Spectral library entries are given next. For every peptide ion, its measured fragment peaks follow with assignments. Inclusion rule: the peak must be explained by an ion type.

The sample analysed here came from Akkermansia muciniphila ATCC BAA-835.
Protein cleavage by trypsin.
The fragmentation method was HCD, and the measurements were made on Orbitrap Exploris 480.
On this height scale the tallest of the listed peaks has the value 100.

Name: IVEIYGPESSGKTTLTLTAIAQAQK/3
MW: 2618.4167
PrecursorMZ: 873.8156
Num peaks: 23
129.102 20 y(1)-H2O
136.075 14 Y immonium
185.165 76 a(2)
213.160 69 b(2)
342.202 100 b(3)
346.209 15 y(3)
427.292 11 a(4)
455.286 25 b(4)
474.267 16 y(4)
505.267 10 int(VEIY)
545.305 31 y(5)
658.389 25 y(6)
729.425 28 y(7)
830.472 46 y(8)
943.554 22 y(9)
973.034 24 y(19)^2
973.535 46 y(19)^2 M+1
1001.547 46 y(20)^2
1044.601 24 y(10)
1140.666 13 y(11)-NH3
1195.637 16 y(23)-NH3^2
1204.150 13 y(23)^2
1359.794 11 y(13)
Confidence: secure, 99%